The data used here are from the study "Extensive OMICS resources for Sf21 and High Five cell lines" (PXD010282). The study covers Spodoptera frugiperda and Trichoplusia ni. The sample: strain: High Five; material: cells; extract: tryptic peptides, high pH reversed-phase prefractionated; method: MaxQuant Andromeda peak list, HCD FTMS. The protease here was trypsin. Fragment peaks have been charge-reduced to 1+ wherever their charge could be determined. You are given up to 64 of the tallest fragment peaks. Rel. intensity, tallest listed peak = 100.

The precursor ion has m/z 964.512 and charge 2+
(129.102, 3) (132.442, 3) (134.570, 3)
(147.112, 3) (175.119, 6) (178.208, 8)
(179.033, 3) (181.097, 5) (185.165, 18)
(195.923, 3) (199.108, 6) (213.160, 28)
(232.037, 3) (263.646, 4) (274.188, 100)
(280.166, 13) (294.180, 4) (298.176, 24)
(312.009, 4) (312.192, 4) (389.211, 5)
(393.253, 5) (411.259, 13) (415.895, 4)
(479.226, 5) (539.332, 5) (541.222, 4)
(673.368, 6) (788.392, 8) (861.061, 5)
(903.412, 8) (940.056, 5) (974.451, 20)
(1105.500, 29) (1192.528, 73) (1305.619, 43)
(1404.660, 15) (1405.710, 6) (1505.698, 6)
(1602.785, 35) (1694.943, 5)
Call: VLLPTVLSMADDNVAN(+0.98)VR 0.99
Modifications: deamidation on N16
Molecular formula: C83H142N22O28S
Theoretical neutral mass: 1927.0085 Da
Matched intensity: 86%
Cleavages seen: 14 of 17
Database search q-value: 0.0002
Residues the ladder does not order: V1-L2, N13-A15
Marked peaks: 175.119 (y1), 274.188 (y2), 389.211 (y3), 673.368 (y6), 788.392 (y7), 903.412 (y8), 974.451 (y9), 1105.500 (y10), 1192.528 (y11), 1305.619 (y12), 1404.660 (y13), 1505.698 (y14), 1602.785 (y15), 213.160 (b2), 479.226 (y9-NH3++), 185.165 (a2), 181.097 (int(PT-H2O)), 199.108 (int(PT)), 280.166 (int(PTV-H2O)), 294.180 (int(LPT-H2O)), 298.176 (int(PTV)), 312.192 (int(LPT)), 411.259 (int(LPTV))